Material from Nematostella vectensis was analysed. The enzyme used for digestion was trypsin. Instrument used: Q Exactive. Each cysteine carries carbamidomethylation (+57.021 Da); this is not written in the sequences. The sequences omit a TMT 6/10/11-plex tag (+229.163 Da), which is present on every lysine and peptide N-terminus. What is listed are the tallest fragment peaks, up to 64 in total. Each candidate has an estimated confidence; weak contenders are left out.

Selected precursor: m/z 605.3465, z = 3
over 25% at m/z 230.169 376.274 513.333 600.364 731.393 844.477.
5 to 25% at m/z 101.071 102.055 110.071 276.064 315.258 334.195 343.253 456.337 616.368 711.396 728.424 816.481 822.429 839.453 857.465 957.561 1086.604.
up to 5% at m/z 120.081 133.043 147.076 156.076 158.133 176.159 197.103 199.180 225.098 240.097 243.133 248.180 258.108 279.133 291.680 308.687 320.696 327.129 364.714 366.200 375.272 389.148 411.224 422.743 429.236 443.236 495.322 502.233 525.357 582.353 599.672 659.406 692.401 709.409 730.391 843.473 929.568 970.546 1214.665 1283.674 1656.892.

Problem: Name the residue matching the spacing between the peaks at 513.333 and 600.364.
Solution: A difference of 87.031 is observed; it matches serine (S), residue mass 87.032.

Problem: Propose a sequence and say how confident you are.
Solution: IICDLIEQSHK 99%

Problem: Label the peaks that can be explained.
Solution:
376.27 y1
513.33 y2
600.36 y3
728.42 y4
364.71 y4^2+
857.47 y5
429.24 y5^2+
970.55 y6
343.25 b1
456.34 b2
616.37 b3
731.39 b4
844.48 b5
957.56 b6
1086.60 b7
1214.67 b8
495.32 y2-H2O
582.35 y3-H2O
291.68 y3-H2O^2+
711.40 y4-NH3
839.45 y5-H2O
1283.67 b9-H2O
315.26 a1
816.48 a5
929.57 a6
599.67 precursor-NH3^3+
197.10 internal SH-CO
225.10 internal SH
240.10 internal EQ-H2O
243.13 internal IE
258.11 internal EQ
276.06 internal CD
389.15 internal ICD
502.23 internal ICDL
101.07 Q immonium
102.06 E immonium
110.07 H immonium
133.04 C(cam) immonium
230.17 cleaved tag